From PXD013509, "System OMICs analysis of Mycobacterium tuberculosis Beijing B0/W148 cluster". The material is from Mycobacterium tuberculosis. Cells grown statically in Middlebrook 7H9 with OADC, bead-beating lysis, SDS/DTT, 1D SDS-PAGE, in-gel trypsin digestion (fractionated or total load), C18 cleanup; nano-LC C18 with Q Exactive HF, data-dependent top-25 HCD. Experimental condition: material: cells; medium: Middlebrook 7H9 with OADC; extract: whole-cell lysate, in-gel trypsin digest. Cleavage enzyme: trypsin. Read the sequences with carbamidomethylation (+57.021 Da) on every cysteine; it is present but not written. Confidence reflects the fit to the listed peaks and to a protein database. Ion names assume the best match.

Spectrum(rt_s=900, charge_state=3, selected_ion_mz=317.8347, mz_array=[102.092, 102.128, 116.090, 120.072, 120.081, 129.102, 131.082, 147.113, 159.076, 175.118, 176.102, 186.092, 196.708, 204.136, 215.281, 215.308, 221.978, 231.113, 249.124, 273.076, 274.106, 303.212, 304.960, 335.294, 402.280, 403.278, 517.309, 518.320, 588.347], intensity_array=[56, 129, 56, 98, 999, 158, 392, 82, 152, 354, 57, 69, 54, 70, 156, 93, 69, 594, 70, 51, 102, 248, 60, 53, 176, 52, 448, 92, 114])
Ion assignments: 120.081 immonium F, 131.082 internal SA-CO, 159.076 internal SA, 175.118 y1, 249.124 a2, 303.212 y2, 402.280 y3, 517.309 y4, 588.347 y5
Proposed peptides:
#1 EFSADVKR [near certain]
Modifications: none; Elemental formula: C41H66N12O14; Calculated mass: 950.4821 Da; Explained intensity: 58%; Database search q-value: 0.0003; Source protein: Thioesterase TesA (tesA, P9WQD5); Protein's organism: Mycobacterium tuberculosis; Neutral mass: 950.482 Da; Order not shown by the fragments: E1-S3